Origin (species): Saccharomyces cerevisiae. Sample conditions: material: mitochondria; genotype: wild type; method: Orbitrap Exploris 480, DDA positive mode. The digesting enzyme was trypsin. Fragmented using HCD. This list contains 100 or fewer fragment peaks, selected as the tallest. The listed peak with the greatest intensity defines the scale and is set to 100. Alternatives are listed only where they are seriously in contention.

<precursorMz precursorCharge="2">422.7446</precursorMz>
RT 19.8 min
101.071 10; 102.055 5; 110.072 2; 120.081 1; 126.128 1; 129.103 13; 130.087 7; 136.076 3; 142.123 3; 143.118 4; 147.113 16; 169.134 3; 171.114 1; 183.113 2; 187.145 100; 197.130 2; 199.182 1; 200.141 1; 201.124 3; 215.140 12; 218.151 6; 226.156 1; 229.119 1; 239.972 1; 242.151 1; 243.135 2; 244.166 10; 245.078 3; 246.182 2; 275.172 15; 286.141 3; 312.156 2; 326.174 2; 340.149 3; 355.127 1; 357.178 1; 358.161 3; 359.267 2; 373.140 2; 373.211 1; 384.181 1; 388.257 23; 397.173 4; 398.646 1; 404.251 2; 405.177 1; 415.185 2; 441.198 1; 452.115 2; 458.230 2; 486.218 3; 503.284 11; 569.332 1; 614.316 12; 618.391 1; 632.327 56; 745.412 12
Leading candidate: ENEILVK [0.70]
Neutral mass: 843.475 Da
Fragment matches: 102.055 [a1], 129.103 [y1-H2O], 130.087 [y1-NH3], 147.113 [y1], 246.182 [y2], 355.127 [b3-H2O], 359.267 [y3], 373.140 [b3], 458.230 [a4], 486.218 [b4]
Probable co-eluting peptide: TLEDLGAK, charge 2, m/z 423.73; its peaks: 215.140 [b2], 218.151 [y2], 275.172 [y3], 388.257 [y4], 503.284 [y5], 632.327 [y6], 745.412 [y7]